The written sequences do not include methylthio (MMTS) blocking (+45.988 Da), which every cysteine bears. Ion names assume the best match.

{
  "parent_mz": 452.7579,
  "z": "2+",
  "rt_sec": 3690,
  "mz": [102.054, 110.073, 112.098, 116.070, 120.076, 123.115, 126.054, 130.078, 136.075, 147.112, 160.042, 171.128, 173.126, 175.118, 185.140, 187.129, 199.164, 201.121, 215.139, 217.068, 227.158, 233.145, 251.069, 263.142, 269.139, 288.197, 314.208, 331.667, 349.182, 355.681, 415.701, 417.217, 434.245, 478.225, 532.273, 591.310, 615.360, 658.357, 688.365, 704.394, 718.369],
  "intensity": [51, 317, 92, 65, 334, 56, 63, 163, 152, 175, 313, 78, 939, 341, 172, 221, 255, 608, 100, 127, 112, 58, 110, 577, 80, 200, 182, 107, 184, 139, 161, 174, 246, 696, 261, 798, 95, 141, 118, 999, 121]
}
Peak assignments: imm. E = 102.054, a2+ = 173.126, y1+ = 175.118, b2+ = 201.121, b3+ = 314.208, y3+ = 349.182, y4+ = 478.225, y5+ = 591.310, y6+ = 704.394
Plausible peptides:
1. SLLIESSR, 0.99
Mods: none | Theoretical neutral mass: 903.5025 Da | Error: -1.4 ppm | Intensity explained: 47% | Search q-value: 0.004 | From protein: F-BAR domain-containing protein (HPBE_LOCUS9834, A0A3P7ZEG5) | Position in protein: 138-145 | Organism: Heligmosomoides polygyrus | Measured neutral mass: 903.501 Da | Residues whose order the peaks leave open: S1-L2

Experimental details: Taxonomy: Heligmosomoides polygyrus bakeri. Sample conditions: material: excretory-secretory products; time: L4 stage (6 days post infection). Proteins were cut into peptides with trypsin. Instrument used: LTQ Orbitrap Elite.